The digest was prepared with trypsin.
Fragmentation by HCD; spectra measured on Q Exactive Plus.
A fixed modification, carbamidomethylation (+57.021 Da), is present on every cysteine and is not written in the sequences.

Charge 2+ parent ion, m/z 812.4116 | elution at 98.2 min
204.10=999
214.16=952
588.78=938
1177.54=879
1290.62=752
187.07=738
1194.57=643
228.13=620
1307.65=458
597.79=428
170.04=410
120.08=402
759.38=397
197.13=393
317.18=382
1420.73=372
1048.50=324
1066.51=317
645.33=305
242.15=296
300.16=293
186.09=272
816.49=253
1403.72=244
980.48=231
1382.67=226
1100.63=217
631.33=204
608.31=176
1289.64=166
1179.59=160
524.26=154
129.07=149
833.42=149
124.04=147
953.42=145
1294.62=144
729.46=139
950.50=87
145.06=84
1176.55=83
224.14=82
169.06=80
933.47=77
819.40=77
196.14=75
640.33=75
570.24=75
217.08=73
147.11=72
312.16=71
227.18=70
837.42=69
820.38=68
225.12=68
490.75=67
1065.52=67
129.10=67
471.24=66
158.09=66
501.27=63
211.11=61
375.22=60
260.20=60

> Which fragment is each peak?
y2 +NA at 204.10, y3 +L at 317.18, y12 at 1382.67, b2 +QI at 242.15, b7 at 837.42, b8 +L at 950.50, b9 +D at 1065.52, b10 +E at 1194.57, b10 2+ at 597.79, b11 +I at 1307.65, b12 +L at 1420.73, y2-H2O at 186.09, y2-NH3 at 187.07, y3-NH3 at 300.16, b2-H2O at 224.14, b2-NH3 at 225.12, b3-NH3 at 312.16, b5-NH3 at 570.24, b7-H2O at 819.40, b7-NH3 at 820.38, b8-NH3 at 933.47, b9-NH3 at 1048.50, b9-H2O 2+ at 524.26, b10-H2O at 1176.55, b10-NH3 at 1177.54, b10-H2O 2+ at 588.78, b11-H2O at 1289.64, b11-NH3 at 1290.62, b11-H2O 2+ at 645.33, b12-NH3 at 1403.72, b13-NH3 2+ at 759.38, a2 at 214.16, internal SE at 217.08, internal IL at 227.18, internal LN at 228.13, internal LDEI at 471.24

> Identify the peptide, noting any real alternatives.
{"QISEELHLDEILNA": 0.99}

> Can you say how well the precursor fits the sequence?
Calculation gives m/z 812.4149, hence an error of -4.0 ppm.

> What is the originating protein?
Flavodoxin 1 (fldA, P61951), residues 163 to 176.